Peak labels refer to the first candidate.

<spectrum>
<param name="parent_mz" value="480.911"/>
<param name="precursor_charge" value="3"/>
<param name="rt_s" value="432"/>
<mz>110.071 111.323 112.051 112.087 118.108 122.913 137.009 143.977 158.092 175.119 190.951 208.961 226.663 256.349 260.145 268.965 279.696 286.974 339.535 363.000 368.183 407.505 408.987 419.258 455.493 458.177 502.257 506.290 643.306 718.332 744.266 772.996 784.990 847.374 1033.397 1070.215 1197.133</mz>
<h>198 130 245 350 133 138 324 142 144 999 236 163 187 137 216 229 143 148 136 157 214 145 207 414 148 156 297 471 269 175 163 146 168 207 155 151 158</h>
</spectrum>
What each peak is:
112.09: immonium R-NH3
158.09: y1-NH3
175.12: y1
260.15: y4(2+)
368.18: y6(2+)
419.26: b1
502.26: y4-NH3
506.29: b2
718.33: y6-NH3
847.37: y7-NH3
Proposed peptides:
1) [+304.2071]-NSAESEGMRR 99%
Calculated monoisotopic mass: 1439.7112 Da; Share of listed intensity explained: 43%; Backbone bonds with an ion: 5 of 9; From protein: Xaa-Pro aminopeptidase 1 (XPNPEP1, Q9NQW7); Species: Homo sapiens; Observed mass: 1439.711 Da; Order taken from the database: A3-E4, S5-E6, G7-R9

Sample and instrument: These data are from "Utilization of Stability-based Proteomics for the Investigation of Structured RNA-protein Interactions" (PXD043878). The material is from Homo sapiens. Digestion protease: trypsin. Peptides were fragmented with HCD and the spectra were recorded on Orbitrap Exploris 480.